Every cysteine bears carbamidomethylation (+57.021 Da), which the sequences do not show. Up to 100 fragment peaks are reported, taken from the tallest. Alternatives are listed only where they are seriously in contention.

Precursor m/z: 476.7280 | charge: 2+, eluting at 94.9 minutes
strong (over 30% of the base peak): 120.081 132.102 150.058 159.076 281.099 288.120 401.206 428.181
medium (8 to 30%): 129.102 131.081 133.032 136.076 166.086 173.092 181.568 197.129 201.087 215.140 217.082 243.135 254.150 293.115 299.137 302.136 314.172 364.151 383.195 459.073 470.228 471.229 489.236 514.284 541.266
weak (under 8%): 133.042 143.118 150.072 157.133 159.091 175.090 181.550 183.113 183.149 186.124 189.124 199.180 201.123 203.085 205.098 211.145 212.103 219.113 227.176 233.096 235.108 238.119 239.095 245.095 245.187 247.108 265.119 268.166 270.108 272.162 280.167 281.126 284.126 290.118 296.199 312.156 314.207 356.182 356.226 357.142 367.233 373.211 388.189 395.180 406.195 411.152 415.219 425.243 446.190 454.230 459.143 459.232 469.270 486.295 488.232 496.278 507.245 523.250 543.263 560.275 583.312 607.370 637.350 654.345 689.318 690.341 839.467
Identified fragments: 150.058: y1 | 281.099: y2 | 159.076: b2 | 288.120: b3 | 401.206: b4 | 514.284: b5 | 270.108: b3-H2O | 383.195: b4-H2O | 496.278: b5-H2O | 583.312: b6-H2O | 654.345: b7-H2O | 131.081: a2 | 373.211: a4 | 486.295: a5 | 254.150: int. LSA-H2O | 272.162: int. LSA | 290.118: int. SAM | 296.199: int. LLS-H2O | 314.172: int. AEL | 314.207: int. LLS
Likeliest peptide: SAELLSAMM
Posterior probability: 99%
Mods: none
Source protein: Guanine nucleotide-binding protein G(o) subunit alpha (GNAO1, P09471)
Taxon: Homo sapiens
Measured neutral mass: 951.441 Da
Peptide ends: one end was not made by the enzyme

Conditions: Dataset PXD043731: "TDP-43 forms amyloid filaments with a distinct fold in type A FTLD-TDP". Organism of origin: Homo sapiens. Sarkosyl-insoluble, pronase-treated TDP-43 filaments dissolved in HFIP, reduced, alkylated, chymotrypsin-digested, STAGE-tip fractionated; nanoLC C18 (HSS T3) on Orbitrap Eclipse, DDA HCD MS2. Protease used: chymotrypsin. Run on Orbitrap Eclipse, fragmented with HCD.